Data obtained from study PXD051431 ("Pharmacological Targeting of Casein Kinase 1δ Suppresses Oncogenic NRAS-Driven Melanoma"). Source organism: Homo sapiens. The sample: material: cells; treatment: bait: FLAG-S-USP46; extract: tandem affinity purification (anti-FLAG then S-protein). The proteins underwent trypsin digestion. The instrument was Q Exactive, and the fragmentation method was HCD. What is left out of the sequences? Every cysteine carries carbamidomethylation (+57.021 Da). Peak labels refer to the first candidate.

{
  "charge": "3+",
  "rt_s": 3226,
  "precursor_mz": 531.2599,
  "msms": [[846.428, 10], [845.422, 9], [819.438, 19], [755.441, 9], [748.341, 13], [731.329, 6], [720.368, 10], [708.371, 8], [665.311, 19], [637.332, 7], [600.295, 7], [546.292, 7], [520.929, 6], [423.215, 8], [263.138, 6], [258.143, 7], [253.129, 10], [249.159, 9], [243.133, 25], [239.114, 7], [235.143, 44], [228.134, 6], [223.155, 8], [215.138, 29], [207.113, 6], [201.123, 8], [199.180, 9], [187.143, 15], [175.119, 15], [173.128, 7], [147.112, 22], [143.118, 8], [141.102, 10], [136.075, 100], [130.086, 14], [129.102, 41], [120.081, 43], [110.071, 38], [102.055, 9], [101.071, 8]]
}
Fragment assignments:
147.11  y1 +K
637.33  y6
708.37  y7 +A
845.42  y8 +H
423.22  y8(2+)
665.31  y12(2+)
263.14  b2 +YV
129.10  y1-H2O
130.09  y1-NH3
258.14  y2-NH3
235.14  a2
101.07  imm Q
110.07  imm H
120.08  imm F
136.08  imm Y
846.43  y8 isotope
Interpretation: YVSSFYHAFSGAQK (0.85)
Mods: none
Precursor mass error: +7.0 ppm
Bonds covered: 5 of 13
Termini: one end was not made by the enzyme
Order not fixed by the main ion series: Y1-V2, S3-Y6, F9-Q13